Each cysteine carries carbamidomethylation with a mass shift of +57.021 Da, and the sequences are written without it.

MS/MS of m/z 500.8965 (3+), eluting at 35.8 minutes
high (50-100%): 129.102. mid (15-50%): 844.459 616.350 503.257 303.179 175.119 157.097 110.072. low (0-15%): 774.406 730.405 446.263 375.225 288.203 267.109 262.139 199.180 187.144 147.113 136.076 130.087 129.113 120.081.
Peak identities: 175.119 y1 +R, 303.179 y2 +Q, 503.257 y4 +AE, 616.350 y5 +L, 110.072 Imm-H, 129.113 Imm-R
Best hit: M(+15.99)DQLDEHLAEQR 90%
Modified residues: oxidation on M1
Chemical formula: C60H97N19O24S
Monoisotopic mass: 1499.6675 Da
Mass error: +0.1 ppm
Matched intensity: 32%
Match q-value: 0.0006
Protein: GTPase Der (der, A0A4Y4BCM1)
Protein positions: 17-28
Residues whose order the peaks leave open: M1-H7, A9-E10

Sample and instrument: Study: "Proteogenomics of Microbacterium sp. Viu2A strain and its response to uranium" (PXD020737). The sample was taken from Microbacterium sp. Experimental condition: strain: Viu2A. The protein sample was treated with trypsin for digestion. Acquisition was done on Q Exactive HF.